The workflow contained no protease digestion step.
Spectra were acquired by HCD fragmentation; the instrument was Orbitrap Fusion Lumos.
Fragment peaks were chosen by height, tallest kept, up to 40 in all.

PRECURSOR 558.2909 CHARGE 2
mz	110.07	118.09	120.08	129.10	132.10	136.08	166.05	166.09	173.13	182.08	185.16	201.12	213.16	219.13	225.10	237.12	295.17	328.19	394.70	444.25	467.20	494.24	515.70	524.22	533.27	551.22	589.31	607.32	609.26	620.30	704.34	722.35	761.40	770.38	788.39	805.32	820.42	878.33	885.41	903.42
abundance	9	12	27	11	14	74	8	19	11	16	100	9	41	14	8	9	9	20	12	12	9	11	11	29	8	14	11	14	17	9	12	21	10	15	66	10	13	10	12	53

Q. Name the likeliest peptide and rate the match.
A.
1) LVDPASHTLY	confident

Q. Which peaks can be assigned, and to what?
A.
m/z 185.16: a2
m/z 136.08: imm(Y)
m/z 788.39: y7
m/z 903.42: y8
m/z 213.16: b2
m/z 328.19: b3
m/z 182.08: y1
m/z 770.38: y7-18
m/z 607.32: internal-PASHTL
m/z 394.70: y7^2+
m/z 885.41: y8-18
m/z 494.24: internal-PASHT
m/z 110.07: imm(H)
m/z 295.17: y2
m/z 620.30: y5
m/z 225.10: internal-SH
m/z 533.27: y4

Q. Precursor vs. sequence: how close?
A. Calculated m/z 558.2902 implies an error of +1.2 ppm.